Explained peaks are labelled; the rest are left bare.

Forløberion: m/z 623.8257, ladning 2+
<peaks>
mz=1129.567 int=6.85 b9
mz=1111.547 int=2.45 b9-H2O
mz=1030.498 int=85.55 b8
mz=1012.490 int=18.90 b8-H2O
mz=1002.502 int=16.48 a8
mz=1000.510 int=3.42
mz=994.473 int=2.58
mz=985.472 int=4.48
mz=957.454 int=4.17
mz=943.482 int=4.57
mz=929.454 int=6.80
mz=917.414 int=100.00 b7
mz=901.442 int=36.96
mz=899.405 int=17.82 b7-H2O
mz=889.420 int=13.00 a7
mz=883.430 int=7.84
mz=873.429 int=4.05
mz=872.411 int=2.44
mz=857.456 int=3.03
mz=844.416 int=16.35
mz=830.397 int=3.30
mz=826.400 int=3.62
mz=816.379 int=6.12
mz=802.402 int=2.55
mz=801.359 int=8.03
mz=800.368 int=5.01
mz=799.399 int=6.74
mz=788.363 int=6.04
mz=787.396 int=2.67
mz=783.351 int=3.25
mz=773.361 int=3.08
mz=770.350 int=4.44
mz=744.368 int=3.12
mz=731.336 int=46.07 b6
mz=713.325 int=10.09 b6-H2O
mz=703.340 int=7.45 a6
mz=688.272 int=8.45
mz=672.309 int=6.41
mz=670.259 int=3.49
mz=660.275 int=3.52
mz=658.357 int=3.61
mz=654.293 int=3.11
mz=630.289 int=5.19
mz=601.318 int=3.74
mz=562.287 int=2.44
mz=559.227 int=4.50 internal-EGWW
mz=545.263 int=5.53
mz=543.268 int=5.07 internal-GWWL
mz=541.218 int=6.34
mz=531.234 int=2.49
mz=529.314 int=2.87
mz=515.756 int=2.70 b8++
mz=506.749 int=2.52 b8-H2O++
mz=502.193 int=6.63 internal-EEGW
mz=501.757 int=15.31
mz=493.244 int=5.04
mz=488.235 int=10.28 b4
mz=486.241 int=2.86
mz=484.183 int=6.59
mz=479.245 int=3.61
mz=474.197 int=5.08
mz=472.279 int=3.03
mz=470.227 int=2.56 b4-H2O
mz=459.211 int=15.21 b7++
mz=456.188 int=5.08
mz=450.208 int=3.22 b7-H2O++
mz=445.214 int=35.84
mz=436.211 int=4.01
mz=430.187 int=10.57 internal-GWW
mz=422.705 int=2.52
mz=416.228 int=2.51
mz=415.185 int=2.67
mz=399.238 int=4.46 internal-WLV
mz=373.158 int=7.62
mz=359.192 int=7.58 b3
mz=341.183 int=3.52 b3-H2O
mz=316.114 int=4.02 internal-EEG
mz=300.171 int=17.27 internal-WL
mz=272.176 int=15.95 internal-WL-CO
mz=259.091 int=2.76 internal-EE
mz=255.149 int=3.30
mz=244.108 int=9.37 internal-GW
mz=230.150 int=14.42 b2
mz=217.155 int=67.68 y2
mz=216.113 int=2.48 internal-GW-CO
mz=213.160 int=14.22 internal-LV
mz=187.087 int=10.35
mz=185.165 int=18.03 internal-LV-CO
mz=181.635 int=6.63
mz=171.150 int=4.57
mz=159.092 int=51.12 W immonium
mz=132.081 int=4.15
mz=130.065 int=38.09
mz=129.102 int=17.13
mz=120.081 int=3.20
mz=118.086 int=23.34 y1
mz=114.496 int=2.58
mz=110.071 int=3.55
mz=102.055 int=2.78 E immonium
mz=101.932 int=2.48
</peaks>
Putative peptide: TKEEGWWLVV (firm)
Calculated monoisotopic mass: 1245.6394 Da
Precursor error: -2.0 ppm
Intensity explained: 61%
Bond coverage: 7 of 9
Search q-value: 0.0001
Precursor neutral mass: 1245.637 Da
Order not fixed by the main ion series: T1-K2, G5-W6

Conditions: Species of origin: Arabidopsis thaliana. Sample conditions: genotype: DCS3 overexpression (HA tag); treatment: immunoprecipitation bait DCS3 (HA tag). The protein sample was treated with trypsin for digestion. Instrument: Orbitrap Fusion; fragmentation: HCD.